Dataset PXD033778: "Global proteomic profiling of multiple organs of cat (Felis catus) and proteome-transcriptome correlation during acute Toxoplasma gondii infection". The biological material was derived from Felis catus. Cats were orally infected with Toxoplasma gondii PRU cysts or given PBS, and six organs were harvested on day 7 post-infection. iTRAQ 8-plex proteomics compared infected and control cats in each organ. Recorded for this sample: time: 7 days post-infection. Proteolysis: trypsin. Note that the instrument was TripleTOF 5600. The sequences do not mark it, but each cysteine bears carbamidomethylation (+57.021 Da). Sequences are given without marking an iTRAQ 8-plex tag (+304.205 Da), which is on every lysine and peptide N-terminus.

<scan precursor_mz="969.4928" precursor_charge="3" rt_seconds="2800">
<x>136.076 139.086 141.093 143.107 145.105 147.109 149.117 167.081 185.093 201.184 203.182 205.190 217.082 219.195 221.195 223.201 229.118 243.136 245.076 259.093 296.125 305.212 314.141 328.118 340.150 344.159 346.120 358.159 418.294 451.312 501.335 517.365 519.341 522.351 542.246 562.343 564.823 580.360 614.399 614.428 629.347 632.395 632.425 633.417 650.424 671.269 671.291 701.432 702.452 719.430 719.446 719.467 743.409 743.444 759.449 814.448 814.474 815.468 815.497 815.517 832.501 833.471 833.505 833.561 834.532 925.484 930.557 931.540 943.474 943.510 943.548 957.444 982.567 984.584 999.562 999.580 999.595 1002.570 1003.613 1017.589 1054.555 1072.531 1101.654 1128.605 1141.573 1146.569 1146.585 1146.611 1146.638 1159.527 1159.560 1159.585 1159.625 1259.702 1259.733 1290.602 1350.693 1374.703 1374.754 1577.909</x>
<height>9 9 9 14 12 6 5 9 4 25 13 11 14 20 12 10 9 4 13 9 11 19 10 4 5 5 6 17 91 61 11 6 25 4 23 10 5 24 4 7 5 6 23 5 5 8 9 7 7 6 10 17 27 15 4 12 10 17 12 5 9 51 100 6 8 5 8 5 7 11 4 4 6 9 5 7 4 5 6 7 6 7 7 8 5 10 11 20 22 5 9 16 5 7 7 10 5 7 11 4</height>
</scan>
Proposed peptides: {"ITLSNPSELDELMSEEAYEK": 0.99}
Formula: C112[13C]14H204N28[15N]2O45S | Calculated mass: 2905.4728 Da | Precursor mass error: -5.6 ppm | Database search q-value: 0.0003 | Protein match: Glycine cleavage system H protein (GCSH, A0ABI7WT39) | Protein positions: 192-211 | Taxon: Felis catus | Neutral mass: 2905.457 Da | Residues the ladder does not order: E11-L12, A17-Y18
Marked peaks: 136.076 = imm. Y; 167.081 = int PS-18; 185.093 = int PS; 217.082 = int SE; 229.118 = int LD; 243.136 = int EL; 245.076 = int DE; 259.093 = int EE; 305.212 = whole tag; 340.150 = int ELD-18; 358.159 = int ELD; 418.294 = b1; 451.312 = y1; 501.335 = b2-18; 519.341 = b2; 542.246 = int PSELD; 562.343 = y2-18; 580.360 = y2; 614.428 = b3-18; 632.425 = b3; 671.291 = int PSELDE; 719.467 = b4; 814.474 = y4; 815.497 = b5-18; 833.505 = b5; 925.484 = y5-18; 930.557 = b6; 943.510 = y5; 999.580 = b7-18; 1017.589 = b7; 1054.555 = y6-18; 1072.531 = y6; 1128.605 = b8-18; 1141.573 = y7-18; 1146.638 = b8; 1159.585 = y7; 1259.702 = b9; 1290.602 = y8; 1374.754 = b10